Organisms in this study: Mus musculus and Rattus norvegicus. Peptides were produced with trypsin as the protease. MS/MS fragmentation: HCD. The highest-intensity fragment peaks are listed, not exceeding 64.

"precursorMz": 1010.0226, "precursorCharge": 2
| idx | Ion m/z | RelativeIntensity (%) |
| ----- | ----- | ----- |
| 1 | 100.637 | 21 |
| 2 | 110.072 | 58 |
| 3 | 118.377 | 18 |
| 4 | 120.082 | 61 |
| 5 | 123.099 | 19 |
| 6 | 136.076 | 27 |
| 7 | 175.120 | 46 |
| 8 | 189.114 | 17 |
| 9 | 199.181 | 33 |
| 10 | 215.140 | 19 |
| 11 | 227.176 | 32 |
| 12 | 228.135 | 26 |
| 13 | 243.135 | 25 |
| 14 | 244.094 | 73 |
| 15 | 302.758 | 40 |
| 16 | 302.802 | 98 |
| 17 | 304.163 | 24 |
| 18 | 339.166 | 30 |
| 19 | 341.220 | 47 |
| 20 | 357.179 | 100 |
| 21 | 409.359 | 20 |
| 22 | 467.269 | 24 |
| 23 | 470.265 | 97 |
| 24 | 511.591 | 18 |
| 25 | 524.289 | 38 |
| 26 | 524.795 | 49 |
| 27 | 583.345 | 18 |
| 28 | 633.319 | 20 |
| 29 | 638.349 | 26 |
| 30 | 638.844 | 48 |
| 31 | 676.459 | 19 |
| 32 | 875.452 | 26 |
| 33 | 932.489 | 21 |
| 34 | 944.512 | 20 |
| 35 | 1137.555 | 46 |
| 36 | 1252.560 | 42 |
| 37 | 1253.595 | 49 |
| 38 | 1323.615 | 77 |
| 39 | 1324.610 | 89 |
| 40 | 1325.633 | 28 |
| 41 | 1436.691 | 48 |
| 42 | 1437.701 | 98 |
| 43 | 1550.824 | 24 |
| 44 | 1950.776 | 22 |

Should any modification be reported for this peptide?
No modification to report.

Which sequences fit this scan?
LLNEIIADFDEIISEER
Match probability: 99%

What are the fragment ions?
{"120.082": "F immonium", "175.120": "y1", "199.181": "a2", "227.176": "b2", "304.163": "y2", "339.166": "internal LNE-H2O", "341.220": "b3", "357.179": "internal LNE", "470.265": "b4", "583.345": "b5", "633.319": "y5", "875.452": "y7", "1137.555": "y9", "1252.560": "y10", "1323.615": "y11", "1324.610": "y11 M+1", "1436.691": "y12"}

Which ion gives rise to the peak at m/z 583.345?
The ion observed at m/z 583.345 is b5. It represents the first 5 residues (LLNEI), charge 1+.

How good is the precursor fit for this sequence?
We calculate m/z 1010.0177, so the error is +4.9 ppm.

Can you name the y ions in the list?
y1, y2, y5, y7, y9, y10, y11 and y12.